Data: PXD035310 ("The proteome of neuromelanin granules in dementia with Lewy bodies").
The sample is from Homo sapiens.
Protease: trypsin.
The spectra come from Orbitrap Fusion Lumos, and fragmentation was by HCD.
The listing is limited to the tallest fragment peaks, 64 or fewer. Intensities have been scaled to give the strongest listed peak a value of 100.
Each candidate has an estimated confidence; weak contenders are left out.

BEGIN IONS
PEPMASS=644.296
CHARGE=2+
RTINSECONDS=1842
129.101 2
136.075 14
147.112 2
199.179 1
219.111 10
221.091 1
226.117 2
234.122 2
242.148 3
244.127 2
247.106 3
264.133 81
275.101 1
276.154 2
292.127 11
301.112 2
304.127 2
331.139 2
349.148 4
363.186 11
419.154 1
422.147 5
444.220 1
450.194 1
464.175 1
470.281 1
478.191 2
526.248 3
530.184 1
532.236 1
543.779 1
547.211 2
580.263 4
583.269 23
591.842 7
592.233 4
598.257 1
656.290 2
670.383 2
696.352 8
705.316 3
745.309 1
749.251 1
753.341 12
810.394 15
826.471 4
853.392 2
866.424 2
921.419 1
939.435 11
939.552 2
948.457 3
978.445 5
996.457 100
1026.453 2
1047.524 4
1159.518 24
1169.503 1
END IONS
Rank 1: [Carbamidomethyl]-AYGENIGYSEK
Match probability: 0.60
Next best: none in contention
Interpreted peaks:
996.457  y9
264.133  a2
1159.518  y10
583.269  y5
810.394  y7
136.075  immonium Y
363.186  y3
292.127  b2
939.435  y8
696.352  y6
978.445  y9-H2O
592.233  b5
580.263  y10^2
349.148  b3
526.248  y4
705.316  b6
478.191  b4
276.154  y2
129.101  y1-H2O
331.139  b3-H2O
147.112  y1
301.112  int(GEN)
745.309  b7-NH3
450.194  a4
921.419  y8-H2O
221.091  int(YG)
464.175  int(YGEN)